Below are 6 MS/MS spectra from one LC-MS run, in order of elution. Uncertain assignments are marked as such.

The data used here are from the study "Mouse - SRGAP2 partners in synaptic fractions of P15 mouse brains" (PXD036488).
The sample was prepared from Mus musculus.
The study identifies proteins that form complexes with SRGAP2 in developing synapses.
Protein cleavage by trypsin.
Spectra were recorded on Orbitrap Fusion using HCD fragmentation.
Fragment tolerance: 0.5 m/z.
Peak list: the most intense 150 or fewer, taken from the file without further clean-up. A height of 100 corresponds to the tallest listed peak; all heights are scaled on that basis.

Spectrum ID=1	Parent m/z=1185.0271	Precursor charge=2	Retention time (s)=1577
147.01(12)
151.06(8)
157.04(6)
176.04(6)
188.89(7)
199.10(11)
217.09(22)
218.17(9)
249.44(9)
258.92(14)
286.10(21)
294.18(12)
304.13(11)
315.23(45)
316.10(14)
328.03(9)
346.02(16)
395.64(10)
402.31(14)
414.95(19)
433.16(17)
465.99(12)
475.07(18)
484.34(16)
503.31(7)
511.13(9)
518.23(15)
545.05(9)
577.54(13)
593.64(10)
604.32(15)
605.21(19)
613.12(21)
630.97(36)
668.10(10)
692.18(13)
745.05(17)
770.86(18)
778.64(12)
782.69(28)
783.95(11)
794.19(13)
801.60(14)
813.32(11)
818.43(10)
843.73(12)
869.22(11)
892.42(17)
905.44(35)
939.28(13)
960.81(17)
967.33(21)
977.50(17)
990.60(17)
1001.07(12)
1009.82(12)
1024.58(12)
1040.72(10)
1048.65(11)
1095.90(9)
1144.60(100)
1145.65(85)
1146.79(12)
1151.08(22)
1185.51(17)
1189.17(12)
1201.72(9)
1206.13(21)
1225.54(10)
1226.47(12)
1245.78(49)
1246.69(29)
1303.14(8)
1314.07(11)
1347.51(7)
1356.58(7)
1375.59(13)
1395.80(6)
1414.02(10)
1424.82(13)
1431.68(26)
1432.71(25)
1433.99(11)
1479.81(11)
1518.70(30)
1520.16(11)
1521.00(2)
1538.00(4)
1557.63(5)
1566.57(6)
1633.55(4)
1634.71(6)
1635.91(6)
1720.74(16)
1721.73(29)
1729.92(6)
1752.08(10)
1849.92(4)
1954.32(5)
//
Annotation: 218.17: y_2 | 315.23: y_3 | 402.31: y_4 | 503.31: y_5 | 604.32: y_6 | 818.43: y_8 | 1144.60: y_12 | 1245.78: y_13 | 1431.68: y_15 | 1518.70: y_16 | 1720.74: y_18 | 1849.92: y_19 | 304.13: b_3 | 433.16: b_4 | 1225.54: b_12 | 1356.58: y_14-H2O | 157.04: b_2-H2O | 286.10: b_3-H2O | 1634.71: b_17-H2O | 967.33: a_10 | 147.01: y_1 or a_2 | 1145.65: y_12 isotope | 1246.69: y_13 isotope | 1432.71: y_15 isotope
Sequence: SSEESESDSGETP[Oxidation]AAATLTTSPAK (medium)

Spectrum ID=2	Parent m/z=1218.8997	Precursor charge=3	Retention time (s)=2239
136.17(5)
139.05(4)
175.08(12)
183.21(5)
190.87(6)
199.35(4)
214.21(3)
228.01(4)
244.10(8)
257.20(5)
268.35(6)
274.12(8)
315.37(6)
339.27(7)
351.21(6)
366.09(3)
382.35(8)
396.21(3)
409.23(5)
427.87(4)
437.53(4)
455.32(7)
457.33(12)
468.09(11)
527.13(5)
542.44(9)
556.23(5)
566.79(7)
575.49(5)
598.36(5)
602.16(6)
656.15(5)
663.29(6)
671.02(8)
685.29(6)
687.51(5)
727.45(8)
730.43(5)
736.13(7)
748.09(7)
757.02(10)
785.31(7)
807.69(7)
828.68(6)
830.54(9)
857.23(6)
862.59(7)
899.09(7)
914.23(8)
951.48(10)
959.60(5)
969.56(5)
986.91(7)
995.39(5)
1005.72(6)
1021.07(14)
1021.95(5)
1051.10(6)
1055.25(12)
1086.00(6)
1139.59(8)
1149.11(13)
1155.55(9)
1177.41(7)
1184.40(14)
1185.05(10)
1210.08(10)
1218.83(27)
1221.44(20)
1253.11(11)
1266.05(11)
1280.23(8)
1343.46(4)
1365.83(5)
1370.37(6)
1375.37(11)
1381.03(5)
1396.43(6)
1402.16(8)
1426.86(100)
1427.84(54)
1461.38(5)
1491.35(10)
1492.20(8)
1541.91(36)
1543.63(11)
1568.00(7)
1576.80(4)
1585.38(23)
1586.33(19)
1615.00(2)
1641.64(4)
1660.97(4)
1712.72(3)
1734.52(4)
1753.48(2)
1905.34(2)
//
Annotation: 175.08: y_1 | 274.12: y_2 | 1712.72: y_16 | 1149.11: y_21^2 | 1184.40: y_22^2 | 1426.86: y_28^2 | 951.48: y_28^3 | 1491.35: y_29^2 | 1541.91: y_30^2 | 1585.38: y_31^2 | 1615.00: b_17 | 914.23: b_19^2 | 257.20: y_2-NH3 | 468.09: b_5-NH3 | 785.31: b_8-NH3 | 457.33: a_5
Sequence: AENGLSTEPSSAAAAQEPDDSSAGQAEPVPRTEEVR at M+1 (fairly high)
Intensity explained: 31%

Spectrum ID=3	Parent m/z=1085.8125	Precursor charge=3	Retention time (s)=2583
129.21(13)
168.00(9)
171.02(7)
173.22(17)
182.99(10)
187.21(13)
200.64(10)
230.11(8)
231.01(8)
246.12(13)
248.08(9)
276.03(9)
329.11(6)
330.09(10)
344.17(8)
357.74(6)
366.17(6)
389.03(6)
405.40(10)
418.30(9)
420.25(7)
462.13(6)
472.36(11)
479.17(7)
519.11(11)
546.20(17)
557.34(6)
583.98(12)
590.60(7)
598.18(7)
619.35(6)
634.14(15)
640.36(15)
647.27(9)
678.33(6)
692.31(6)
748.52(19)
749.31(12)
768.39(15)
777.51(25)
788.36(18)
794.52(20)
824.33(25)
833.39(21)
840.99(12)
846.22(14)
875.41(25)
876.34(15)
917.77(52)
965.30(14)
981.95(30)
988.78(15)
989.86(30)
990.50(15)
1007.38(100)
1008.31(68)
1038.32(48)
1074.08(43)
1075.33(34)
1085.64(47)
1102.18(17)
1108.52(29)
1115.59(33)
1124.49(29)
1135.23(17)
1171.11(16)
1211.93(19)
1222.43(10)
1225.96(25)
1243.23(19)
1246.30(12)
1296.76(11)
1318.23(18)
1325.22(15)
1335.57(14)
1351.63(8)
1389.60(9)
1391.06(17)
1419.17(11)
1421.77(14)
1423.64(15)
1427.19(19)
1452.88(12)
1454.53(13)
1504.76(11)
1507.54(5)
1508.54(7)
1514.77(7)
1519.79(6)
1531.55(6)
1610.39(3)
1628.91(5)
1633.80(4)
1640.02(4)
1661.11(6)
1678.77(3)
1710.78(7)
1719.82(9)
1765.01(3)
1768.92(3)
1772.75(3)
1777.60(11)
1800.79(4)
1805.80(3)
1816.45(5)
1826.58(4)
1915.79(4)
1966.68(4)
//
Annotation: 248.08: y_2 | 418.30: y_4 | 546.20: y_5 | 1007.38: y_9 | 1108.52: y_10 | 1421.77: y_13 | 472.36: b_4 | 640.36: b_6 | 768.39: b_7 | 824.33: b_16^2 | 917.77: b_18^2 | 981.95: b_19^2 | 1038.32: b_20^2 | 1074.08: b_21^2 | 1124.49: b_22^2 | 1419.17: b_27^2 | 230.11: y_2-H2O | 344.17: y_3-NH3 | 182.99: b_2-H2O | 1514.77: b_15-H2O | 1115.59: b_22-H2O^2 | 173.22: a_2 | 1008.31: y_9 isotope
Sequence: SLDRPAKDSEGSSDSDADELATPYSNQGLDN at M+1 (fairly high)
Intensity explained: 39%

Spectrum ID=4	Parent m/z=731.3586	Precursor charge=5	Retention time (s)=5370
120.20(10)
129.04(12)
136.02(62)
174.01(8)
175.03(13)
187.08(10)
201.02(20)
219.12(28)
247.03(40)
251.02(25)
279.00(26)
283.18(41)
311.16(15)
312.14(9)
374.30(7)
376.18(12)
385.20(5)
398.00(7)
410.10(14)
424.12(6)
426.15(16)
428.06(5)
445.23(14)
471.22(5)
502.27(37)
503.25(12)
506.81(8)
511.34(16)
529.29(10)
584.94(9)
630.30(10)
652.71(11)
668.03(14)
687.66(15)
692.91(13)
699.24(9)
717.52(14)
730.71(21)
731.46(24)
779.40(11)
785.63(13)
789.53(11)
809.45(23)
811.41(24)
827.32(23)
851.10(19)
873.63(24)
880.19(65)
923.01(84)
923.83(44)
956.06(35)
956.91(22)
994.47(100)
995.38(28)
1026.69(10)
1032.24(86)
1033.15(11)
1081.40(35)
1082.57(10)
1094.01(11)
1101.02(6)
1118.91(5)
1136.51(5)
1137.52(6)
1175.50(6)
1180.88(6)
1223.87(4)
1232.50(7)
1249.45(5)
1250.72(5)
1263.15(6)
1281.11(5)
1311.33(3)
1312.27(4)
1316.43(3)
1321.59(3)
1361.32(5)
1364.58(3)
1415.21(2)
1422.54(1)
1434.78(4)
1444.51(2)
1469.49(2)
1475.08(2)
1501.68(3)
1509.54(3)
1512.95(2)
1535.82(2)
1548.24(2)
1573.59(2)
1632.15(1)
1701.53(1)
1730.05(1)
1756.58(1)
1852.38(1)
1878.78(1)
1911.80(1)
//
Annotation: 175.03: y_1 | 374.30: y_3 | 445.23: y_4 | 502.27: y_5 | 630.30: y_6 | 717.52: y_7 | 873.63: y_15^2 | 1094.01: y_19^2 | 827.32: y_21^3 | 851.10: y_22^3 | 956.06: y_25^3 | 994.47: y_26^3 | 1032.24: y_27^3 | 247.03: b_2 | 410.10: b_3 | 789.53: b_13^2 | 1312.27: b_22^2 | 428.06: y_4-NH3 | 699.24: y_7-H2O | 1501.68: b_25-H2O^2 | 219.12: a_2 | 880.19: y_8 or y_23^3 | 923.01: y_16^2 or y_24^3 | 120.20: F immonium | 136.02: Y immonium | 503.25: y_5 isotope
Sequence: MDYFLDVESAHRLLDVESAQRFFYSQGAQAR at M+3 (high)
Intensity explained: 51%

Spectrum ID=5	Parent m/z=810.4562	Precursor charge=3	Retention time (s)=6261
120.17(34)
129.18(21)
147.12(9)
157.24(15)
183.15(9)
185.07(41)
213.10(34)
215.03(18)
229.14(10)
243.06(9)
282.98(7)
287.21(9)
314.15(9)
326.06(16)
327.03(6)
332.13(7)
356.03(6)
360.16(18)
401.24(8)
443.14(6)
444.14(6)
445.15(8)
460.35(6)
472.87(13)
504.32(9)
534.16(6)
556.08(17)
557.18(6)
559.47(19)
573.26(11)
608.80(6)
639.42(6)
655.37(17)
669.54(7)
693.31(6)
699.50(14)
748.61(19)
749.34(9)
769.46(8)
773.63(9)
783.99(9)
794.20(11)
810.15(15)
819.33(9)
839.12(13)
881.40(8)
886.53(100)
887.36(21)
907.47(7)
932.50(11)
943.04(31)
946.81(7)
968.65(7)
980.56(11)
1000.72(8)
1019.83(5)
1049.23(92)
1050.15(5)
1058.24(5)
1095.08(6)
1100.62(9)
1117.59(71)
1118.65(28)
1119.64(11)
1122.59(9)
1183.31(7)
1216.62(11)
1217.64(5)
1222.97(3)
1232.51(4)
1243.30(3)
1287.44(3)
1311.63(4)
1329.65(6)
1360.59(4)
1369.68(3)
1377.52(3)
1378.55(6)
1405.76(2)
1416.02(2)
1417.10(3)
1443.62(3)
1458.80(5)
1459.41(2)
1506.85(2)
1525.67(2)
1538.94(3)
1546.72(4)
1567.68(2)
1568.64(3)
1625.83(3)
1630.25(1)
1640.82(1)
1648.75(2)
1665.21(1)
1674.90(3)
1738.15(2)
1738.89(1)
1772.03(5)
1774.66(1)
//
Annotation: 147.12: y_1 | 693.31: y_5 | 794.20: y_6 | 907.47: y_7 | 1117.59: y_9 | 559.47: y_9^2 | 1216.62: y_10 | 608.80: y_10^2 | 1329.65: y_11 | 1458.80: y_12 | 773.63: y_13^2 | 1674.90: y_14 | 1772.03: y_15 | 886.53: y_15^2 | 943.04: y_16^2 | 1000.72: y_17^2 | 1049.23: y_18^2 | 1122.59: y_19^2 | 185.07: b_2 | 332.13: b_3 | 215.03: b_4^2 | 1311.63: b_12 | 946.81: b_17^2 | 129.18: y_1-H2O | 243.06: y_2-NH3 | 1100.62: y_9-NH3 | 314.15: b_3-H2O | 639.42: b_6-H2O | 401.24: a_4 | 120.17: F immonium | 1118.65: y_9 isotope | 1217.64: y_10 isotope
Sequence: LAFPDLPESELVPLITRNYLK at M+1 (high)
Intensity explained: 55%

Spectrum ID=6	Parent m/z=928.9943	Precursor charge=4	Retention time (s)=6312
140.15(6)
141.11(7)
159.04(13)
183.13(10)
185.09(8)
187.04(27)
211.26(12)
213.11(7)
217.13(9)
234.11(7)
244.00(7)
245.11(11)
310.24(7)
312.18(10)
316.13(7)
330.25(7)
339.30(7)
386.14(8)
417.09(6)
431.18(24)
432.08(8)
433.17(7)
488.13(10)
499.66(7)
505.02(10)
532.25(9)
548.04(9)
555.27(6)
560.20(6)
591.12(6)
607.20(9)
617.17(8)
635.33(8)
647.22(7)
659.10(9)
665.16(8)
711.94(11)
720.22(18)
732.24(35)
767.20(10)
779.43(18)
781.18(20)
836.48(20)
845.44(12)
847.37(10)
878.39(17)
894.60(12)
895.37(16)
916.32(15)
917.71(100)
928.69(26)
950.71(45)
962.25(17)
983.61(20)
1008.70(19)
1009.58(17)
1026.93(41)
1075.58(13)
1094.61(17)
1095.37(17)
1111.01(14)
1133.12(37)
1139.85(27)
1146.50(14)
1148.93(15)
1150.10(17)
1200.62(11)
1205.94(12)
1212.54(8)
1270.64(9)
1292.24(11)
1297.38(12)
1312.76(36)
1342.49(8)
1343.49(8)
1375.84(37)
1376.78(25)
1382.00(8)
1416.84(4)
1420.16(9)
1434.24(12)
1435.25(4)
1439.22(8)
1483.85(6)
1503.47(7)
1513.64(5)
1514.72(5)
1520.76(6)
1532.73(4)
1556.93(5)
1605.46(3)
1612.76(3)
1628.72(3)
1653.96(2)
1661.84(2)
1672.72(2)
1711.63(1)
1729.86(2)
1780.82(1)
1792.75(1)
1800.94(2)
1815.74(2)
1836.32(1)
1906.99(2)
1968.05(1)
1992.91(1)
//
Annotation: 234.11: y_2 | 732.24: y_8 | 845.44: y_9 | 916.32: y_10 | 1312.76: y_14 | 1653.96: y_17 | 1270.64: y_24^2 | 1375.84: y_26^2 | 917.71: y_26^3 | 950.71: y_27^3 | 983.61: y_28^3 | 1026.93: y_29^3 | 1612.76: y_30^2 | 1094.61: y_31^3 | 1133.12: y_32^3 | 187.04: b_2 | 316.13: b_3 | 431.18: b_4 | 488.13: b_5 | 635.33: b_6 | 962.25: b_9 | 1200.62: b_21^2 | 1342.49: b_24^2 | 895.37: b_24^3 | 1434.24: b_26^2 | 217.13: y_2-NH3 | 617.17: b_6-H2O | 159.04: a_2 | 607.20: a_6 | 432.08: b_4 isotope
Sequence: ADEDGFEVVPIQDPVKYRILDPEGLALGAVIASSK at M+1 (high)
Intensity explained: 47%